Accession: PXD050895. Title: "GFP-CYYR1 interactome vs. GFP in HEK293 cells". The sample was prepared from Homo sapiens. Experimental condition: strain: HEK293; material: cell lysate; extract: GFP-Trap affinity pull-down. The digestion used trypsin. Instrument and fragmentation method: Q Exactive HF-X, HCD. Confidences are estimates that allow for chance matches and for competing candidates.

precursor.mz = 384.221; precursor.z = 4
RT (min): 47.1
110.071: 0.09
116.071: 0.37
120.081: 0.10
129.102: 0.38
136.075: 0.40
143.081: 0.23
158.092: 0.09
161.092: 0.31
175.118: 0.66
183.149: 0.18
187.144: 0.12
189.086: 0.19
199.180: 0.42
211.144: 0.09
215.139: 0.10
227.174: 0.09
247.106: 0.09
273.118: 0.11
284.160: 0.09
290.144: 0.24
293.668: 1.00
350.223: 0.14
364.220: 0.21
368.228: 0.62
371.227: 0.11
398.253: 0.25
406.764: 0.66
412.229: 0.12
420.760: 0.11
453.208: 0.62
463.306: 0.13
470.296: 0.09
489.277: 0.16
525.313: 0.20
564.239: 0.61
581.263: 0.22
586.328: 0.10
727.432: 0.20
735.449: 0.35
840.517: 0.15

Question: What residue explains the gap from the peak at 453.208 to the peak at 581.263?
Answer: A gap of 128.055 fits glutamine (Q), residue mass 128.059.

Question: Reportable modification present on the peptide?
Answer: No, none to report.

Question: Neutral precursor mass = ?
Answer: The m/z less the proton mass (1.00728), all multiplied by 4, is 1532.855 Da.

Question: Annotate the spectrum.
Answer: 175.12 y_1, 290.14 y_2, 453.21 y_3, 581.26 y_4, 371.23 b_3, 727.43 b_6, 364.22 b_6^2+, 840.52 b_7, 420.76 b_7^2+, 158.09 y_1-NH3, 273.12 y_2-NH3, 564.24 y_4-NH3, 470.30 int(IKDI), 136.08 Y immonium

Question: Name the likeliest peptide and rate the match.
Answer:
* KEIKDILIQYDR	99%

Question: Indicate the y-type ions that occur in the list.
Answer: y1, y2, y3 and y4.